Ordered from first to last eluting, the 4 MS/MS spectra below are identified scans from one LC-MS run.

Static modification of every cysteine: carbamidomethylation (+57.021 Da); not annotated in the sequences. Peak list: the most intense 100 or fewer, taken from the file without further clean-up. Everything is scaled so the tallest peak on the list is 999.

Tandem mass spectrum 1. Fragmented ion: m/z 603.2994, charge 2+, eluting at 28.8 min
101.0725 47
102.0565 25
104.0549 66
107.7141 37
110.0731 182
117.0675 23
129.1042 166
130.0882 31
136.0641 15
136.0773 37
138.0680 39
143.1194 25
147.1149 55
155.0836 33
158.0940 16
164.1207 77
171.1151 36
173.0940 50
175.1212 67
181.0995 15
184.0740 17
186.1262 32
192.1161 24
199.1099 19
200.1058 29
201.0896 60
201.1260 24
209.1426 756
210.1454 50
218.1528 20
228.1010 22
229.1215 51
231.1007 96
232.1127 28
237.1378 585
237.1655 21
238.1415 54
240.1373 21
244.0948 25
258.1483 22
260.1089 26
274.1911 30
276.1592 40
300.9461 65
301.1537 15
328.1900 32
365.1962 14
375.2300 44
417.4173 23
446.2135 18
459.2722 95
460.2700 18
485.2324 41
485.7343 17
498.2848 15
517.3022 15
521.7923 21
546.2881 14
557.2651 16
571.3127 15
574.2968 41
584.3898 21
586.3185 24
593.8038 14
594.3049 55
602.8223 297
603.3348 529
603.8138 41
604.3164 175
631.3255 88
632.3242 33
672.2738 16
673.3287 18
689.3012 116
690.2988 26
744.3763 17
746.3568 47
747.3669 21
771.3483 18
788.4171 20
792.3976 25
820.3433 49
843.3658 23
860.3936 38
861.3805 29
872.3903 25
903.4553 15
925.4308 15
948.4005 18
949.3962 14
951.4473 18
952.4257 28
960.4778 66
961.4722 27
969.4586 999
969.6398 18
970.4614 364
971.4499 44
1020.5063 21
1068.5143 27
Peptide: HVPTSMNTYR (95%)
PTMs: none | Calculated mass: 1204.5659 Da | Backbone bonds with an ion: 3 of 9
Peak annotations: 175.12 (y1), 771.35 (y6), 969.46 (y8), 485.23 (y8++), 237.14 (b2), 158.09 (y1-NH3), 951.45 (y8-H2O), 952.43 (y8-NH3), 209.14 (a2), 171.12 (int(PT-CO)), 181.10 (int(PT-H2O)), 199.11 (int(PT)), 104.05 (M immonium), 110.07 (H immonium), 136.08 (Y immonium), 210.15 (a2 13C), 238.14 (b2 13C), 485.73 (y8++ 13C), 970.46 (y8 13C)

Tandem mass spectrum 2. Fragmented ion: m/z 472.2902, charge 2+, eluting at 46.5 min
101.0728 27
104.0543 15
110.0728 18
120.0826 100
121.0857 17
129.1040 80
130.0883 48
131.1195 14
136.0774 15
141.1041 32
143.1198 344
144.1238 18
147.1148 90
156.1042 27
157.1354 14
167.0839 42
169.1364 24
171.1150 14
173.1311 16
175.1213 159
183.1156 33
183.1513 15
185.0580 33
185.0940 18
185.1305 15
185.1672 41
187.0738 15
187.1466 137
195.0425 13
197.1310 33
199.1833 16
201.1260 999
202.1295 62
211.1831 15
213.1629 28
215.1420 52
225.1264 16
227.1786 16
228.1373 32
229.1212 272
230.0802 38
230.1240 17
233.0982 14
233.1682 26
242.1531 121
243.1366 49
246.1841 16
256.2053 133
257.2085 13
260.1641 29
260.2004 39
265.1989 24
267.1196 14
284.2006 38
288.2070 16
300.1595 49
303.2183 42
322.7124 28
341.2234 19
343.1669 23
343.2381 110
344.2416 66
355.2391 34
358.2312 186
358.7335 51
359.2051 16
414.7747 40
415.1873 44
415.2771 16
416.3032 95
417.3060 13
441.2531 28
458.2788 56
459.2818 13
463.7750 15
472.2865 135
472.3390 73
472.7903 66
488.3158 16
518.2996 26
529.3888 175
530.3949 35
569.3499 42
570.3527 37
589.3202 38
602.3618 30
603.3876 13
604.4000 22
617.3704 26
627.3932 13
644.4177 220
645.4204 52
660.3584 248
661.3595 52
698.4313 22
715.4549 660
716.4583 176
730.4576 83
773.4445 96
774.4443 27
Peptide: DIADILKR (99%)
PTMs: none | Calculated mass: 942.5498 Da | Backbone bonds with an ion: 7 of 7
Peak annotations: 175.12 (y1), 303.22 (y2), 416.30 (y3), 529.39 (y4), 265.20 (y4++), 644.42 (y5), 322.71 (y5++), 715.45 (y6), 358.23 (y6++), 414.77 (y7++), 229.12 (b2), 300.16 (b3), 415.19 (b4), 627.39 (y5-NH3), 698.43 (y6-NH3), 201.13 (a2), 463.78 (parent-NH3++), 472.29 (parent++), 157.14 (int(IA-CO)), 185.13 (int(IA)), 187.07 (int(AD)), 199.18 (int(IL-CO)), 227.18 (int(IL)), 202.13 (a2 13C), 230.12 (b2 13C), 358.73 (y6++ 13C), 415.28 (y7++ 13C), 417.31 (y3 13C), 472.79 (parent++ 13C), 530.39 (y4 13C), 645.42 (y5 13C), 716.46 (y6 13C)

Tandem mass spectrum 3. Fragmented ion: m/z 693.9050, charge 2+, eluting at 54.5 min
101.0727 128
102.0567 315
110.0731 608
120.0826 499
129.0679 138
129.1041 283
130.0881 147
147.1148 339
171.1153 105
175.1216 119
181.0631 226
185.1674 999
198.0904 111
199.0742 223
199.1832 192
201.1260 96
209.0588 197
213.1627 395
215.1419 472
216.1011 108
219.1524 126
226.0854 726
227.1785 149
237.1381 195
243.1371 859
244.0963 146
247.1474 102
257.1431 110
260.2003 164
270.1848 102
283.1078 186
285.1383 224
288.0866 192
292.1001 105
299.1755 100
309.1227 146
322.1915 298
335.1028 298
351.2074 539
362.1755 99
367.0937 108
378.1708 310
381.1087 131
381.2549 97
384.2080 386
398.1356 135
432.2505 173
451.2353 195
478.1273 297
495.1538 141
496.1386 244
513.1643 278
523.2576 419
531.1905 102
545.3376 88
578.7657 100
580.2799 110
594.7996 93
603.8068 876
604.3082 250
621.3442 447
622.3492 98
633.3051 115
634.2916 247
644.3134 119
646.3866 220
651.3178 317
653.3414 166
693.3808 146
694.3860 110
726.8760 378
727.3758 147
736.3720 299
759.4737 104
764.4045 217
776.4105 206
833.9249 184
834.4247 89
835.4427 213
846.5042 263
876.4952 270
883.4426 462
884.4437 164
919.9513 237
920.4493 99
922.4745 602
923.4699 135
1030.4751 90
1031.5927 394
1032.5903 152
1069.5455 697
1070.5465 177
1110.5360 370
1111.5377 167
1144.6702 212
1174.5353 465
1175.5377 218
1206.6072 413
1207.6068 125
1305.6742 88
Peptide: LEIGQSITIGDLK (90%)
PTMs: none | Calculated mass: 1385.7766 Da | Backbone bonds with an ion: 9 of 12
Peak annotations: 147.11 (y1), 260.20 (y2), 432.25 (y4), 545.34 (y5), 646.39 (y6), 759.47 (y7), 846.50 (y8), 1031.59 (y10), 1144.67 (y11), 243.14 (b2), 129.10 (y1-H2O), 130.09 (y1-NH3), 215.14 (a2), 101.07 (Q immonium), 102.06 (E immonium), 1032.59 (y10 13C)
Another precursor seems to contribute: ENGDDVFVHFSAIQGDGFK/3 at m/z 694.67, with 244.10 (b2), 351.21 (y3), 523.26 (y5), 651.32 (y6), 764.40 (y7), 835.44 (y8), 922.47 (y9), 1069.55 (y10), 1206.61 (y11), 1305.67 (y12)

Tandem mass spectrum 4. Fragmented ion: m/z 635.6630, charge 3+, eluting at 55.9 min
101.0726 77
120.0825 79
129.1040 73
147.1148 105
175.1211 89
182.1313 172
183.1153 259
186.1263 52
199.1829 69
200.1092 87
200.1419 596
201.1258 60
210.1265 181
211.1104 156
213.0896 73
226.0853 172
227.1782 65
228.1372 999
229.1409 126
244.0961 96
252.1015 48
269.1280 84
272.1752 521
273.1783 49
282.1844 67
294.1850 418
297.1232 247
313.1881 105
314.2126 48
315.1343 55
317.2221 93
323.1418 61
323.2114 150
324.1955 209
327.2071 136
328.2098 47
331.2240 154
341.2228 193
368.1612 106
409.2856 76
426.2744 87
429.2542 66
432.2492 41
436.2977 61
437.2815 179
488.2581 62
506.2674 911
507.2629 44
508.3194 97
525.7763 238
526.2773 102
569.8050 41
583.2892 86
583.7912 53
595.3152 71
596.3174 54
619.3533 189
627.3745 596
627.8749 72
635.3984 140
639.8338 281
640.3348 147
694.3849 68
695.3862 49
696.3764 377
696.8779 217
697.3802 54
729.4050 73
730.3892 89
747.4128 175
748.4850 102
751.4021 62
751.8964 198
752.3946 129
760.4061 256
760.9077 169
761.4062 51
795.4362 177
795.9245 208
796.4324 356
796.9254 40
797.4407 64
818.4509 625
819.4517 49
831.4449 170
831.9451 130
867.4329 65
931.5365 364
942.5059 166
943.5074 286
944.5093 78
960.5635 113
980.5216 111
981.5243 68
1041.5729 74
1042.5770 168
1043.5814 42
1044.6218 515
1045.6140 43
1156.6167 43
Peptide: ENAAQIIDYVVENDRR (99%)
PTMs: none | Calculated mass: 1903.9388 Da | Backbone bonds with an ion: 9 of 15
Peak annotations: 175.12 (y1), 331.22 (y2), 525.78 (y8++), 583.29 (y9++), 639.83 (y10++), 696.38 (y11++), 760.41 (y12++), 795.92 (y13++), 831.44 (y14++), 244.10 (b2), 315.13 (b3), 751.40 (y12-H2O++), 751.90 (y12-NH3++), 226.09 (b2-H2O), 297.12 (b3-H2O), 368.16 (b4-H2O), 101.07 (Q immonium), 526.28 (y8++ 13C), 583.79 (y9++ 13C), 640.33 (y10++ 13C), 696.88 (y11++ 13C), 697.38 (y11++ 13C2), 752.39 (y12-NH3++ 13C), 760.91 (y12++ 13C), 761.41 (y12++ 13C2), 796.43 (y13++ 13C), 831.95 (y14++ 13C)
Another precursor seems to contribute: QVLLAQIPDFK/2 at m/z 636.38, with 147.11 (y1), 228.14 (b2), 294.19 (y2), 341.22 (b3), 506.27 (y4), 619.35 (y5), 747.41 (y6), 818.45 (y7), 931.54 (y8), 1044.62 (y9)

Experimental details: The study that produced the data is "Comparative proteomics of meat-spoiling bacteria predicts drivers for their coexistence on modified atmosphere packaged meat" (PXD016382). Recorded for this sample: material: bacterial cells; medium: meat simulation medium; time: exponential growth phase. Enzymatic digestion was performed using trypsin. Fragmentation: HCD; instrument: Q Exactive HF-X.